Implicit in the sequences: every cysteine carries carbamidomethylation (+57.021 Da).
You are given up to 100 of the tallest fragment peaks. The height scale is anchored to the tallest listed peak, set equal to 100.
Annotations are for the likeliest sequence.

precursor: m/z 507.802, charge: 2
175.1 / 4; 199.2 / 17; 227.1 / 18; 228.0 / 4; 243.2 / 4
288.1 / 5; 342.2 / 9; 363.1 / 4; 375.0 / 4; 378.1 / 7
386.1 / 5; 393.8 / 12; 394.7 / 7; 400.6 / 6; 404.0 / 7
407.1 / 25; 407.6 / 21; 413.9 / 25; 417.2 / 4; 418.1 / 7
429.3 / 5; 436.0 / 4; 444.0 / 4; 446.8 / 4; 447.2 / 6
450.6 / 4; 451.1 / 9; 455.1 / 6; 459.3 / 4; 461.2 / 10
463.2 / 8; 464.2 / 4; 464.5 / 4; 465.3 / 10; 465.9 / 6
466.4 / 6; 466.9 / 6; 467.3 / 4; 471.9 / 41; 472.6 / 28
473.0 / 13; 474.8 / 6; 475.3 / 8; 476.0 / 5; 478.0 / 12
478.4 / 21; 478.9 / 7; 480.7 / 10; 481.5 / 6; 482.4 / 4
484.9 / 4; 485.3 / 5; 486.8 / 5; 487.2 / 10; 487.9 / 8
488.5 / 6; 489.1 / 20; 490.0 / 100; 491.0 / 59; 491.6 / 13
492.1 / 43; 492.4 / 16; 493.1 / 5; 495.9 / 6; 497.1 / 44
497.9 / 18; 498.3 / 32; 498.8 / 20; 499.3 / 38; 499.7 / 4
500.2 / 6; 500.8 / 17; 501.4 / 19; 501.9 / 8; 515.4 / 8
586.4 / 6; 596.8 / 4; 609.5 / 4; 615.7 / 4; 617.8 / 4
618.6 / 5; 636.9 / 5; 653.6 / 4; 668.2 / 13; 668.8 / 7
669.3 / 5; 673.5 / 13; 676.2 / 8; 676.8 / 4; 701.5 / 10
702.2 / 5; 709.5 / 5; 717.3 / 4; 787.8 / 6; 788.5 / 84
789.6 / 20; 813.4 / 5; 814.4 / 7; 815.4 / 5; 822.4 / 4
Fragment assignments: [(175.1, "y1"), (288.1, "y2"), (515.4, "y4"), (673.5, "y6"), (788.5, "y7"), (227.1, "b2"), (342.2, "b3"), (429.3, "b4"), (709.5, "b7-H2O"), (199.2, "a2"), (499.3, "p-H2O^2"), (789.6, "y7 13C")]
Potential peptides:
1) LLDSANLLR: 0.99
Monoisotopic mass: 1013.5869 Da
Cleavages seen: 6 of 8
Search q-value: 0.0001
Residues whose order the peaks leave open: N6-L7

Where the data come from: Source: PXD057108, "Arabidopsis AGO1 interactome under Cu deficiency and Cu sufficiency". Sample: Arabidopsis thaliana. Sample conditions: strain: Col-0; material: seedlings; time: 12 days growth; extract: Strep-Tactin affinity purification of TST-AGO1 complexes. Digestion: trypsin. MS instrument: Orbitrap Fusion | fragmentation: CID. Fragments were measured at unit resolution, so match them within 0.5 m/z.